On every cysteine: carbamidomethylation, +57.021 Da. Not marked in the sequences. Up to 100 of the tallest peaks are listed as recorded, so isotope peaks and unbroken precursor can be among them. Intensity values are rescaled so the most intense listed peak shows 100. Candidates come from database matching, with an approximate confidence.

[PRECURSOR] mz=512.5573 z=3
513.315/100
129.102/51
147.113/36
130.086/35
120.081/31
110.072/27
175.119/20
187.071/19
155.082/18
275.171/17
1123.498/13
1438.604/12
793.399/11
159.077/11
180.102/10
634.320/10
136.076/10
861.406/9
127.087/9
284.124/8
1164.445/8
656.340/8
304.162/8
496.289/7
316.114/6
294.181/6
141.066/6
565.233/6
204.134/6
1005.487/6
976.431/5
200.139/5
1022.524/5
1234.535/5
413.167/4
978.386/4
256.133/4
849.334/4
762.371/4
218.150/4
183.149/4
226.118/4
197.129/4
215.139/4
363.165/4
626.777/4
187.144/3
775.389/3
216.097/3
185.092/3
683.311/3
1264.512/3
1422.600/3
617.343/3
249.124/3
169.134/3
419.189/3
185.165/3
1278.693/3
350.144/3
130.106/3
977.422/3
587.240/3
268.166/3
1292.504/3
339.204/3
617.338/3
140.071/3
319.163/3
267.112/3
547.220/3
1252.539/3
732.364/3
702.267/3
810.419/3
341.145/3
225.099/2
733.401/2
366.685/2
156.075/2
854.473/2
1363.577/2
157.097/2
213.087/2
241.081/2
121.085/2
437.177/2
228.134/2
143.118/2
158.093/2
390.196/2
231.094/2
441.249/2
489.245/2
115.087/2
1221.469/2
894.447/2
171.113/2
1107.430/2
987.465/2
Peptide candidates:
1. PGEEFDEDRADGAK | 0.99
Elemental formula: C63H94N18O27; Monoisotopic mass: 1534.6536 Da; Mass error: -2.3 ppm; Explained intensity: 40%; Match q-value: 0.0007; Precursor neutral mass: 1534.650 Da
Assigned peaks:
147.113  y1
218.150  y2
275.171  y3
390.196  y4
617.338  y6
732.364  y7
366.685  y7^2
861.406  y8
976.431  y9
1123.498  y10
1252.539  y11
626.777  y11^2
1438.604  y13
155.082  b2
284.124  b3
413.167  b4
129.102  y1-18
130.086  y1-17
200.139  y2-18
1234.535  y11-18
1363.577  y12-18
127.087  a2
316.114  GEE internal
120.081  imm F
121.085  imm F isotope
130.106  y1-18 isotope

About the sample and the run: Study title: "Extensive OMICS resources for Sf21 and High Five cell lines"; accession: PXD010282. The study's record names Spodoptera frugiperda and Trichoplusia ni. Recorded for this sample: strain: Sf21; material: cells; extract: tryptic peptides, high pH reversed-phase prefractionated; method: MaxQuant Andromeda peak list, HCD FTMS. The proteins were cleaved with trypsin. Fragment peaks have been charge-reduced to 1+ wherever their charge could be determined.